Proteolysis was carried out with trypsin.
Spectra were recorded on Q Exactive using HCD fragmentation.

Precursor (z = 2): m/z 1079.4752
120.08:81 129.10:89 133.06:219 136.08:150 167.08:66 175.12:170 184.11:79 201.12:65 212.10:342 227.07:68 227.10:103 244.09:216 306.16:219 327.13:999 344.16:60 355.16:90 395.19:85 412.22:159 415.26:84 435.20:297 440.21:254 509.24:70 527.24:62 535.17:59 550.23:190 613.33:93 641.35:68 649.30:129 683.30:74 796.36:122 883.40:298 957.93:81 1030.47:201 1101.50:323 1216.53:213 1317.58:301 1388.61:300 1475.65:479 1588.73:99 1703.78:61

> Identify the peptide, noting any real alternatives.
DQPNDLSATDAFSFVDEMR
Chance of being right: 99%
Also possible: none

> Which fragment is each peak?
{"y1": 175.12, "y2": 306.16, "y3": 435.20, "y4": 550.23, "y5": 649.30, "y6": 796.36, "y7": 883.40, "y8": 1030.47, "y9": 1101.50, "y10": 1216.53, "y11": 1317.58, "y12": 1388.61, "y13": 1475.65, "y14": 1588.73, "y17^2": 957.93, "b2": 244.09, "b6": 683.30, "b2-NH3": 227.07, "int(PN-CO)": 184.11, "int(LS)": 201.12, "int(PN)": 212.10, "int(PND)": 327.13, "int(PNDL)": 440.21, "int(PNDLS)": 527.24, "imm F": 120.08}